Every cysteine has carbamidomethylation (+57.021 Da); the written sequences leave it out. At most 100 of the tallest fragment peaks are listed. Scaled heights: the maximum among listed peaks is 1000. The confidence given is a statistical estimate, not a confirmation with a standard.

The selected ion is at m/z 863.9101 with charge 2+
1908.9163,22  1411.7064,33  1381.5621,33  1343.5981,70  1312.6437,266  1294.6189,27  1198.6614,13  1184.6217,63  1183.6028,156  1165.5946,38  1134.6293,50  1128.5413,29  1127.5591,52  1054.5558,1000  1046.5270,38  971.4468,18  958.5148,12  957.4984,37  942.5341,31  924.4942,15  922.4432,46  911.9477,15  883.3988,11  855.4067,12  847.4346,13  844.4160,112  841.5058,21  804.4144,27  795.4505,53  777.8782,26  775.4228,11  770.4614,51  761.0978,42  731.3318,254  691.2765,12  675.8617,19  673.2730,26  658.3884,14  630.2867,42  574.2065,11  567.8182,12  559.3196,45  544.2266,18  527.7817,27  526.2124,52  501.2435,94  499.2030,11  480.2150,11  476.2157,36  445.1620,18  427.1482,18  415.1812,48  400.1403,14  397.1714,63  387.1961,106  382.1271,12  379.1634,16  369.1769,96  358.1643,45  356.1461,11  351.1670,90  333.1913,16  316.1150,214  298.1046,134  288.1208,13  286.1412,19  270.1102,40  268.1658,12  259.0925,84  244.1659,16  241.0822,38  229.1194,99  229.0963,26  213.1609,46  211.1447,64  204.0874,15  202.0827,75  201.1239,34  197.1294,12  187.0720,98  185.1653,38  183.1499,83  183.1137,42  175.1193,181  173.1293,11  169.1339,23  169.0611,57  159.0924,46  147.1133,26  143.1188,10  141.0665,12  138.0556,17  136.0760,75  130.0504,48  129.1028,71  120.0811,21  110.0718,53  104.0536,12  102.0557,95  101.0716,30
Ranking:
1. EGEVEEPLLTENPDR: almost certain
Cleavages seen: 12 of 14
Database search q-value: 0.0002
Protein match: Ribonucleoside-diphosphate reductase small chain (RNR2, O15910)
Protein's organism: Trypanosoma brucei
Neutral mass: 1725.806 Da
Matched peaks: y1 = 175.1193, y3 = 387.1961, y4 = 501.2435, y5 = 630.2867, y6 = 731.3318, y7 = 844.4160, y8 = 957.4984, y9 = 1054.5558, y9++ = 527.7817, y10 = 1183.6028, y11 = 1312.6437, y12 = 1411.7064, b2 = 187.0720, b3 = 316.1150, b4 = 415.1812, b5 = 544.2266, b6 = 673.2730, b8 = 883.3988, y10-H2O = 1165.5946, y11-H2O = 1294.6189, b2-H2O = 169.0611, b3-H2O = 298.1046, b4-H2O = 397.1714, b5-H2O = 526.2124, a1 = 102.0557, a3 = 288.1208, precursor-NH3++ = 855.4067, int(PL-CO) = 183.1499, int(EV-CO) = 201.1239, int(PL) = 211.1447, int(EV) = 229.1194, int(EE-H2O) = 241.0822, int(EE) = 259.0925, int(GEV) = 286.1412, int(EEP) = 356.1461, int(EVE) = 358.1643

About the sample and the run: The specimen is from Trypanosoma brucei. Sample details: material: cells; time: bloodstream form. Protease used: trypsin. Recorded on Q Exactive. Peaks come from MaxQuant's processed lists, in which most multiply charged fragments are given as 1+.